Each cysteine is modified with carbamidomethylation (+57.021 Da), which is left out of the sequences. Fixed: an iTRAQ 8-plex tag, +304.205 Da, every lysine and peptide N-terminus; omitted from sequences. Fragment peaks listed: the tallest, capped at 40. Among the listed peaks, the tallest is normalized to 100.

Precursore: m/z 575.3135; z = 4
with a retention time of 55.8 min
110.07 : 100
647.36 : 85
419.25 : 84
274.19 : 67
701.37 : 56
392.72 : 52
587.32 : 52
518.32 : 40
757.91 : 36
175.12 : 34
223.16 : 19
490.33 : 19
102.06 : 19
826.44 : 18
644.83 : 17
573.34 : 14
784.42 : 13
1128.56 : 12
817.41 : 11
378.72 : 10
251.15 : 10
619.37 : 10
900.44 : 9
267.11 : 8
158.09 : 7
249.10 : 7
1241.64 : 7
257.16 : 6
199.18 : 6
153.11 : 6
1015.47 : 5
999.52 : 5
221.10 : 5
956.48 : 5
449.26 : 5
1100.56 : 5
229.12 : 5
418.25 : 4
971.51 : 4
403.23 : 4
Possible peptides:
1. NVEHIIDSLRDEGIEVR (99%)
Modifications: only the fixed ones; Elemental formula: C91[13C]7H164N29[15N]O33; Precursor error: -1.4 ppm; Share of listed intensity explained: 91%; Bond coverage: 12 of 16; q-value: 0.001; Protein match: NAD kinase 2, mitochondrial (Nadk2, Q1HCL7); Order not shown by the fragments: S8-R10, D11-E12, G13-I14
Fragment assignments:
102.06 → imm E
110.07 → imm H
158.09 → y1-NH3
175.12 → y1
223.16 → int(HI-CO)
229.12 → int(VE)
249.10 → int(EH-H2O)
251.15 → int(HI)
257.16 → y2-NH3
267.11 → int(EH)
274.19 → y2
392.72 → b4 2+
403.23 → y3
419.25 → b1
449.26 → b5 2+
490.33 → a2
518.32 → b2
573.34 → y5
587.32 → y10 2+
619.37 → a3
644.83 → y11 2+
647.36 → b3
701.37 → y12 2+
757.91 → y13 2+
784.42 → b4
817.41 → y7
826.44 → y14 2+
956.48 → y8-NH3

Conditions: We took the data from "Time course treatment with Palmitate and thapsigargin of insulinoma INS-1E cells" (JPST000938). Species sampled: Rattus rattus. Recorded for this sample: material: INS-1E insulinoma cells; strain: INS-1E. The enzyme used for digestion was trypsin. The instrument was LTQ Orbitrap Velos, and the fragmentation method was HCD.